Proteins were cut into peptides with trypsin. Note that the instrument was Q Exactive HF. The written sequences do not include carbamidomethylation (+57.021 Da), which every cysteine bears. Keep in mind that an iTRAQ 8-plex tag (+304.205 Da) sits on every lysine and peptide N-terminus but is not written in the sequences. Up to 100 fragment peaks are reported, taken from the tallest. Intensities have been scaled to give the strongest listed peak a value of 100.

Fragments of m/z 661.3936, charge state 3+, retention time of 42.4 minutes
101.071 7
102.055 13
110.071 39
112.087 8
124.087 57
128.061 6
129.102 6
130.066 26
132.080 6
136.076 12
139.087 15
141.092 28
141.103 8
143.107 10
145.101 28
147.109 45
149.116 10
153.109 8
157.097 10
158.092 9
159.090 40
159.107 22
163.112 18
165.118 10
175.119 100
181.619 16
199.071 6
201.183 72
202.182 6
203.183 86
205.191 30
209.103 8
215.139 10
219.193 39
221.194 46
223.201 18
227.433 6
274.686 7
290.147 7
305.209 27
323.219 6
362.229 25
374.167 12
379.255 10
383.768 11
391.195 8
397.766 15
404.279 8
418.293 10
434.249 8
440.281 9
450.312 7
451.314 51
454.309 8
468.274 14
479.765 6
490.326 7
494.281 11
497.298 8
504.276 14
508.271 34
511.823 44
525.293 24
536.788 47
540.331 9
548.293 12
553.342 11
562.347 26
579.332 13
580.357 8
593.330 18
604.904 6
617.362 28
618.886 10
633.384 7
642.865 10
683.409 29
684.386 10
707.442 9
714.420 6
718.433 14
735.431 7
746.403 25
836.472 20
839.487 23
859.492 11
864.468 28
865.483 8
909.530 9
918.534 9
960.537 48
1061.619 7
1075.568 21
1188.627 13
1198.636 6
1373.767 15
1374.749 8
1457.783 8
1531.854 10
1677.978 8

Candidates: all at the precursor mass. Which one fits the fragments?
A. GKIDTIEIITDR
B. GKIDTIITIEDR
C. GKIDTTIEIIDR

Chosen: A (GKIDTIEIITDR).

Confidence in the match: secure, 99%
Peak assignments:
* 102.055 = imm E
* 112.087 = imm R-NH3
* 158.092 = y1-NH3
* 175.119 = y1
* 290.147 = y2
* 305.209 = cleaved tag
* 362.229 = b1
* 374.167 = y3-NH3
* 391.195 = y3
* 397.766 = b2 2+
* 454.309 = b3 2+
* 504.276 = y4
* 511.823 = b4 2+
* 553.342 = b5-H2O 2+
* 562.347 = b5 2+
* 617.362 = y5
* 618.886 = b6 2+
* 683.409 = b7 2+
* 746.403 = y6
* 859.492 = y7
* 960.537 = y8
* 1075.568 = y9
* 1188.627 = y10